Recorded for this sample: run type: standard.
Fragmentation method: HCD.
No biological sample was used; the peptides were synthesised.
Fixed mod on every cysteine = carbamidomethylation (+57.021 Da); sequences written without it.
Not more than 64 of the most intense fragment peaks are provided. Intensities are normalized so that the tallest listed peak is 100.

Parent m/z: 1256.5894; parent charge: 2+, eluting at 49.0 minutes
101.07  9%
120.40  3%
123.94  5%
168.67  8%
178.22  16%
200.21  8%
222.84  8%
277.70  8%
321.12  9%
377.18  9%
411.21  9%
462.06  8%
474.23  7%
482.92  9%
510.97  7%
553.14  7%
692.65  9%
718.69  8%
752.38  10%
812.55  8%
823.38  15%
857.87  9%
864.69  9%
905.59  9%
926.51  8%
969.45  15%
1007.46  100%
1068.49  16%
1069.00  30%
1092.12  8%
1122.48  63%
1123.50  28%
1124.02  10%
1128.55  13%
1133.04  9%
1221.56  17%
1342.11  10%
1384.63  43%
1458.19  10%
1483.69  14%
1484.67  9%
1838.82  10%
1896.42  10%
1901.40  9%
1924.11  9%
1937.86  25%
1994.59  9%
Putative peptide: FTQPTPEDLVYVDPSPDYCLR
Probability: 90%
Modifications: only the fixed ones
Calculated mass: 2511.1628 Da
Backbone bonds with an ion: 9 of 20
Annotation:
101.07 → imm(Q)
377.18 → b(3)+
474.23 → b(4)+
823.38 → y(6)+
969.45 → y(16)++
1007.46 → y(8)+
1068.49 → y(18)++
1069.00 → y(18)++ isotope
1122.48 → y(9)+
1124.02 → y(19)-NH3++
1128.55 → b(10)+
1221.56 → y(10)+
1384.63 → y(11)+
1483.69 → y(12)+
1937.86 → y(16)+